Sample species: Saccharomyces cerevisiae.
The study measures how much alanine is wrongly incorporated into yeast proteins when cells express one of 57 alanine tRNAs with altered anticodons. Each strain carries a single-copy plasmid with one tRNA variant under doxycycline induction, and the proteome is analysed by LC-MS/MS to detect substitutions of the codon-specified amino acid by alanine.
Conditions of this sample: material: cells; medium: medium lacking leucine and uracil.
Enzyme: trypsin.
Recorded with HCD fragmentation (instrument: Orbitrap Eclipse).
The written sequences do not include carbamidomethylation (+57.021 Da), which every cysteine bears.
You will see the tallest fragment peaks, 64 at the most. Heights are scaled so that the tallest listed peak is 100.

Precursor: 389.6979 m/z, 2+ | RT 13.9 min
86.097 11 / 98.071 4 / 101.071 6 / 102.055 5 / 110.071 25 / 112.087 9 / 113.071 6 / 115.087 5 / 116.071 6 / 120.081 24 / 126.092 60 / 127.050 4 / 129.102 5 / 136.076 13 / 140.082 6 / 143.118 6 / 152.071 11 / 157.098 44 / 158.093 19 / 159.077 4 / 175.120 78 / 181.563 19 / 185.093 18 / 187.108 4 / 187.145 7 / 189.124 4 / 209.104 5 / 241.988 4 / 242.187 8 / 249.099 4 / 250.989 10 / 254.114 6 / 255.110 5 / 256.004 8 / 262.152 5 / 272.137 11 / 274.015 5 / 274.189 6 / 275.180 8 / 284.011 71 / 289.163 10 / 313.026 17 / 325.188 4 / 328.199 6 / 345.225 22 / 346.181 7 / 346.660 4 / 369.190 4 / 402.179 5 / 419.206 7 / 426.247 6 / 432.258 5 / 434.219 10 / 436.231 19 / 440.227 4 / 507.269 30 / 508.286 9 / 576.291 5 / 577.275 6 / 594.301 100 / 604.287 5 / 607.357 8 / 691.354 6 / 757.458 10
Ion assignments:
594.301 → y5
175.120 → y1
157.098 → a2
507.269 → y4
120.081 → imm F
158.093 → y1-NH3
436.231 → y3
185.093 → b2
272.137 → y2-NH3
289.163 → y2
112.087 → imm R-NH3
346.181 → y6²⁺
419.206 → y3-NH3
691.354 → y6
254.114 → b3-H2O
577.275 → y5-NH3
576.291 → y5-H2O
159.077 → int(SA)
Top hit: SPSAFNR [confident]
Molecular formula: C33H51N11O11; Calculated monoisotopic mass: 777.3770 Da; Matched intensity: 47%; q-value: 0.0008; Organism: Saccharomyces cerevisiae